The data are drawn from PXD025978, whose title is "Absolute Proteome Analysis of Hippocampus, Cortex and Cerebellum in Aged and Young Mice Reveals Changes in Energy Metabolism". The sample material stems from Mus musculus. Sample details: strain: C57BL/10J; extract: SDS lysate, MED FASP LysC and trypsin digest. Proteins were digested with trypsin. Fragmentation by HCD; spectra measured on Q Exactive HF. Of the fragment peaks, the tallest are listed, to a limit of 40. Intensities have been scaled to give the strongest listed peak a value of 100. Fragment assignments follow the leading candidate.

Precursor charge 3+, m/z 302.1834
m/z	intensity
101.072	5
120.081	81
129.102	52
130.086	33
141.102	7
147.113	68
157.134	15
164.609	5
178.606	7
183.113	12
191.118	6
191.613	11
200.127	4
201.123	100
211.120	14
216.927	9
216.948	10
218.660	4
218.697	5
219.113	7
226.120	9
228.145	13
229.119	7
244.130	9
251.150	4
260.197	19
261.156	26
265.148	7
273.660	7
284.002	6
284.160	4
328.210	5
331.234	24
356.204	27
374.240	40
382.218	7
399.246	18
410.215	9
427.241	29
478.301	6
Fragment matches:
mz,ion
101.072,Imm-Q
120.081,Imm-F
129.102,y1-H2O
130.086,y1-NH3
147.113,y1
178.606,b3 2+
191.118,internal-AF-CO
211.120,b2-NH3
219.113,internal-AF
228.145,b2
260.197,y2
328.210,a3
331.234,y3
356.204,b3
399.246,a4
410.215,b4-NH3
427.241,b4
478.301,y4
Leading candidate: ARQAFALK (confidence 99%)
Formula: C41H69N13O10
Taxon: Mus musculus
Measured neutral mass: 903.528 Da
Cleavage: one end was not made by the enzyme
Order not fixed by the main ion series: A1-R2